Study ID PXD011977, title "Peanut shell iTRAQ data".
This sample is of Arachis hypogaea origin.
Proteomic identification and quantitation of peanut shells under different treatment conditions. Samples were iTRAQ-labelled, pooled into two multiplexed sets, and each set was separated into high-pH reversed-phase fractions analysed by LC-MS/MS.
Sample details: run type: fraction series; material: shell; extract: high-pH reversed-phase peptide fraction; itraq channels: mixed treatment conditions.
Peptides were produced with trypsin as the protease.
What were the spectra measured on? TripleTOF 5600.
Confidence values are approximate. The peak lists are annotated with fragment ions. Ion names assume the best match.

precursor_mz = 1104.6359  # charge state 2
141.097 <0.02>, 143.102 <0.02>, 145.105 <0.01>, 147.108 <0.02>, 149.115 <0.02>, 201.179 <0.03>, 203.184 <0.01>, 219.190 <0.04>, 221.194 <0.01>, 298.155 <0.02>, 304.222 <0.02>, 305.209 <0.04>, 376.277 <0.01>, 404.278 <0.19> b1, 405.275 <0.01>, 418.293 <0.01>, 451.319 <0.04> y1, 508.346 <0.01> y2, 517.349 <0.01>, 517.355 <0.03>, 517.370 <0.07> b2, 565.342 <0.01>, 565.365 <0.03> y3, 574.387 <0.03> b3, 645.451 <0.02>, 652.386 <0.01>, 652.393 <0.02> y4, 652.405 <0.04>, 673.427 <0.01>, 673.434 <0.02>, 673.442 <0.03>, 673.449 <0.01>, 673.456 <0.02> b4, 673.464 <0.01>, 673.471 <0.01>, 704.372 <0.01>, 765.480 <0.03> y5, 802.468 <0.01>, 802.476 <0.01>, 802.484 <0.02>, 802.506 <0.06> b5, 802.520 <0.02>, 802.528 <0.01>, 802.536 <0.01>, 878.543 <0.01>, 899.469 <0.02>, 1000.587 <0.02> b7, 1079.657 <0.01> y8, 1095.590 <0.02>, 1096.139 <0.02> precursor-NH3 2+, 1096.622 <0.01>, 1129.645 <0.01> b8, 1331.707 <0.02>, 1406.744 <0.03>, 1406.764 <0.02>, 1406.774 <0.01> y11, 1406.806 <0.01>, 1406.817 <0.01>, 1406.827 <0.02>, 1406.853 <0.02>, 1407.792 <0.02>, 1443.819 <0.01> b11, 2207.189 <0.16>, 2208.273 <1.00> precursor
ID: (+304.21)-VIGVEPTESNILSGGK(+304.21)
Probability: 99%
Precursor error: -2.3 ppm; Matched intensity: 62%; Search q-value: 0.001; Measured neutral mass: 2207.257 Da; Order taken from the database: P6-T7, S9-I11